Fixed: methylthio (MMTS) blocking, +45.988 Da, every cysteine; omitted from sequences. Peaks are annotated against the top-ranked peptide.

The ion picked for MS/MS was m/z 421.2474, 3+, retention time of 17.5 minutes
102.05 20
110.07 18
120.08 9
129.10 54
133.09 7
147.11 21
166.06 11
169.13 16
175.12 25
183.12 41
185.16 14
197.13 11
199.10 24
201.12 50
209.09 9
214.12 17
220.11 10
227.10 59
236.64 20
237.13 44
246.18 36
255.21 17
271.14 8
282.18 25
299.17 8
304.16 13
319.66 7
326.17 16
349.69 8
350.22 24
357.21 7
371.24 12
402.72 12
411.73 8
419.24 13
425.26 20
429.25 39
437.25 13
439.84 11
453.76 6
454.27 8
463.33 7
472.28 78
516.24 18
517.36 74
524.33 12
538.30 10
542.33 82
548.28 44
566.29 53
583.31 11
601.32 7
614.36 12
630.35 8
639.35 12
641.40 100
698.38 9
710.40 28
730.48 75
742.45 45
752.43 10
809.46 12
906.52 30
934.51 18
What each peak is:
  175.12 y1+ +R
  425.26 y3+ +LH
  524.33 y4+ +V
  639.35 y5+ +D
  710.40 y6+ +A
  809.46 y7+ +V
  906.52 y8+ +P
  453.76 y8++
  419.24 b8++
  110.07 Imm-H
Proposed sequence: LNKPVADVLHR
Reliability: strong
Modifications: none
Theoretical neutral mass: 1260.7303 Da
Precursor mass error: -7.8 ppm
Intensity explained: 11%
Bonds covered: 7 of 10
Stretches of unproven order: L1-K3, L9-H10

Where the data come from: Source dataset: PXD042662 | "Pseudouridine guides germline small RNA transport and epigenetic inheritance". Species: Arabidopsis thaliana. Recorded for this sample: extract: anti-GFP immunoprecipitation. Proteolytic enzyme: trypsin. Mass spectrometer: Orbitrap Exploris 480.